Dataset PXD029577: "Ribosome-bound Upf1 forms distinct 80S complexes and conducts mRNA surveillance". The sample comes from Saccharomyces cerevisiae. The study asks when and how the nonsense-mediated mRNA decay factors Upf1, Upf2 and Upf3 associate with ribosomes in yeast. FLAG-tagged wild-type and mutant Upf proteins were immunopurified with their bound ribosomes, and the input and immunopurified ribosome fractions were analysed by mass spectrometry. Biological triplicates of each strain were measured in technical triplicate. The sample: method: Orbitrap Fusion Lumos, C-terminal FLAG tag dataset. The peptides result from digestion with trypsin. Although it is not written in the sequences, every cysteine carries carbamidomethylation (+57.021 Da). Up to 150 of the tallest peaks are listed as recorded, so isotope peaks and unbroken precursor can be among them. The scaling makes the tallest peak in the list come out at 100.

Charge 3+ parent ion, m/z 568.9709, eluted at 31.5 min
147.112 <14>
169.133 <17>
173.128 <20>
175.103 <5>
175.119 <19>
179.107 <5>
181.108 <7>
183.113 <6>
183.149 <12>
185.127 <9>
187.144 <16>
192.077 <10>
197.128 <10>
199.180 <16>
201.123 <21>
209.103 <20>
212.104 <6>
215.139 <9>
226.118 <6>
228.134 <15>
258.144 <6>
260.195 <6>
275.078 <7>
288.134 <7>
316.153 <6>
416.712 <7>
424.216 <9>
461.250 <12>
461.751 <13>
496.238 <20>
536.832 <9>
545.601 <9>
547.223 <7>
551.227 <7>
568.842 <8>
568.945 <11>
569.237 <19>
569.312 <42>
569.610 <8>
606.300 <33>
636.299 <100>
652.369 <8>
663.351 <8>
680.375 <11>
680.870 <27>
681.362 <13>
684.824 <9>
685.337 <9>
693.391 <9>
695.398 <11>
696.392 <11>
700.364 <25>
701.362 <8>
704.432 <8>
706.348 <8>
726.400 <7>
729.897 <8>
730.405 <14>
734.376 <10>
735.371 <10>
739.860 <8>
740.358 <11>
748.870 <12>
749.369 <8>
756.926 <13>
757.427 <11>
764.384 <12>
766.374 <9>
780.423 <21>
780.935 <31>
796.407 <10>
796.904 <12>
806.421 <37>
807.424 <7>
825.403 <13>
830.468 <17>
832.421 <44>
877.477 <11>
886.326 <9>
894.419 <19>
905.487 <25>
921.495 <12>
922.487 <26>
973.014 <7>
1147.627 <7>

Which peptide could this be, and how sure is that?
1) ISDLENKVTVSAICR - 0.99

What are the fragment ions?
173.13 a2, 175.12 y1, 183.11 b2-H2O, 201.12 b2, 316.15 b3, 606.30 y5, 796.41 y14(2+), 796.90 y14(2+)+i, 806.42 y7, 807.42 y7+i, 905.49 y8, 1147.63 y10

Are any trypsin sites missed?
The number of missed sites is 1: after K7.